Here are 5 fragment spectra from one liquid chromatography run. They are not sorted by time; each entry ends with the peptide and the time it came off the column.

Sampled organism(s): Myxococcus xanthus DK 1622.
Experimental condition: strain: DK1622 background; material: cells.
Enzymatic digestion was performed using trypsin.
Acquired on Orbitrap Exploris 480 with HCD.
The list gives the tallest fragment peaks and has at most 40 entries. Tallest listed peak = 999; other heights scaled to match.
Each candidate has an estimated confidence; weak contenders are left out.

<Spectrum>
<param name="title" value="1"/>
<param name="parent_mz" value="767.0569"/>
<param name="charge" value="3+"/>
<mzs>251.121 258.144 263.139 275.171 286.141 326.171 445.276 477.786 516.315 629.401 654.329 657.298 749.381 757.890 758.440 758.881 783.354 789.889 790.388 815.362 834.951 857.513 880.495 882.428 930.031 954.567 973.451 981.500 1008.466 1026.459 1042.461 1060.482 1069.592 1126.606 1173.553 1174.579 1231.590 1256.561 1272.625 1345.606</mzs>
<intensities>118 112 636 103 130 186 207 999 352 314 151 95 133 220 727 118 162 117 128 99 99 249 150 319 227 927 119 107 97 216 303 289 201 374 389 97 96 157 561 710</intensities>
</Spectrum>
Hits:
* GYVEAHGTGTSLGDPVEIAGLQK, 99%
Explained peaks: 275.171 y2, 445.276 y4, 516.315 y5, 629.401 y6, 758.440 y7, 857.513 y8, 954.567 y9, 477.786 y9++, 1069.592 y10, 1126.606 y11, 657.298 b6, 815.362 b8, 973.451 b10, 1060.482 b11, 1173.553 b12, 1345.606 b14, 258.144 y2-NH3, 981.500 y20-H2O++, 1042.461 b11-H2O, 263.139 internal YV, 286.141 internal LGD, 326.171 internal PVE
RT: 25.4 min

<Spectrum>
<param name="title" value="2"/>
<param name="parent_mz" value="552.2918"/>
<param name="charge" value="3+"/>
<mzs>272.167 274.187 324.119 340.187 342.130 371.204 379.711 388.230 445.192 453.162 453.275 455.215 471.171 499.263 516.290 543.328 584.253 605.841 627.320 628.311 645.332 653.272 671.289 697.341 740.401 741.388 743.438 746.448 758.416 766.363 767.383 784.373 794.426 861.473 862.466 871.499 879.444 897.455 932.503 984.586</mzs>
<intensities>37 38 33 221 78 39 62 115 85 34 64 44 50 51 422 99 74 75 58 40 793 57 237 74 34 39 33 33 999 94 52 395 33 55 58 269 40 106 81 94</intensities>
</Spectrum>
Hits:
* SIEDPELILEQNVR, 99%
Explained peaks: 274.187 y2, 388.230 y3, 516.290 y4, 645.332 y5, 758.416 y6, 379.711 y6++, 871.499 y7, 984.586 y8, 605.841 y10++, 445.192 b4, 671.289 b6, 784.373 b7, 897.455 b8, 371.204 y3-NH3, 499.263 y4-NH3, 627.320 y5-H2O, 628.311 y5-NH3, 740.401 y6-H2O, 741.388 y6-NH3, 653.272 b6-H2O, 766.363 b7-H2O, 879.444 b8-H2O, 324.119 internal EDP-H2O, 340.187 internal PEL, 342.130 internal EDP, 453.275 internal PELI, 455.215 internal IEDP, 471.171 internal EDPE
RT: 30.4 min

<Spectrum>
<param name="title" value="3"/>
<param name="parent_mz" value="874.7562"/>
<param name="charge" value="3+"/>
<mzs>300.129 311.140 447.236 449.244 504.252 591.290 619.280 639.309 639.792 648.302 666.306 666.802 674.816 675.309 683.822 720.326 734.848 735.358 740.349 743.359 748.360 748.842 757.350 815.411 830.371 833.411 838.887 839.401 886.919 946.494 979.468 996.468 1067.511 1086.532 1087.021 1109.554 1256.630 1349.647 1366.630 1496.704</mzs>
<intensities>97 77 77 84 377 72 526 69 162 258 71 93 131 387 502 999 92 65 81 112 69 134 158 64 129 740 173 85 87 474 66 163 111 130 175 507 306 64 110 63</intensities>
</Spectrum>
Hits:
* QTEVHGSSGIANNAFYLLTN(+0.98)GGTNR, 99%
Explained peaks: 504.252 y5, 619.280 y6, 720.326 y7, 833.411 y8, 946.494 y9, 1109.554 y10, 1256.630 y11, 996.468 b10, 1067.511 b11, 648.302 b13++, 1366.630 b14, 683.822 b14++, 757.350 b15++, 838.887 b16++, 639.792 b13-NH3++, 674.816 b14-H2O++, 675.309 b14-NH3++, 748.842 b15-NH3++, 830.371 b16-NH3++, 886.919 b17-NH3++, 300.129 internal ANN, 311.140 internal FY
RT: 29.0 min

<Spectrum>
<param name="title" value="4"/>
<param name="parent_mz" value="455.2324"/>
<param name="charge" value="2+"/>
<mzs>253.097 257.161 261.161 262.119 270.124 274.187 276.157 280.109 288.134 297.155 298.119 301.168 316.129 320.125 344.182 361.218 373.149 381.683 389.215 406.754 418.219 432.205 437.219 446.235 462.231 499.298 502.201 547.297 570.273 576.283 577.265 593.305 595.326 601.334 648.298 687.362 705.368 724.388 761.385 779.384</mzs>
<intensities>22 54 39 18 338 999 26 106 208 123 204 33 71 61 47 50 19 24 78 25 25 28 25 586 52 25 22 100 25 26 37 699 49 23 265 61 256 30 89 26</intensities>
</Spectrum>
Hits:
* GFGTWSVR, 85%
Explained peaks: 274.187 y2, 361.218 y3, 547.297 y4, 705.368 y6, 262.119 b3, 257.161 y2-NH3, 687.362 y6-H2O, 344.182 y6-H2O++, 270.124 internal TW-H2O, 288.134 internal TW
RT: 23.2 min

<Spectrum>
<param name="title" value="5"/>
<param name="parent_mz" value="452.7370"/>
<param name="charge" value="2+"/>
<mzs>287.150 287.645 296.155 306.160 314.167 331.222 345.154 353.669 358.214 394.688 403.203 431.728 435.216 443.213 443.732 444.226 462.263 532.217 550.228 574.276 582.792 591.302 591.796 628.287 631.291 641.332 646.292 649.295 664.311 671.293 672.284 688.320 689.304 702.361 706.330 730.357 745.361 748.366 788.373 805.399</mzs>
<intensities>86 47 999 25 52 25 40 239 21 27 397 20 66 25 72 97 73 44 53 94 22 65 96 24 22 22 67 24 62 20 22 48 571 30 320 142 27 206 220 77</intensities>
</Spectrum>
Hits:
* VVDEMRR, 99%
Explained peaks: 331.222 y2, 462.263 y3, 591.302 y4, 296.155 y4++, 706.330 y5, 353.669 y5++, 805.399 y6, 403.203 y6++, 314.167 b3, 443.213 b4, 730.357 b6, 574.276 y4-NH3, 287.150 y4-H2O++, 287.645 y4-NH3++, 688.320 y5-H2O, 689.304 y5-NH3, 345.154 y5-NH3++, 788.373 y6-NH3, 394.688 y6-NH3++, 702.361 a6, 443.732 precursor-H2O++, 444.226 precursor-NH3++, 532.217 internal DEMR
RT: 13.4 min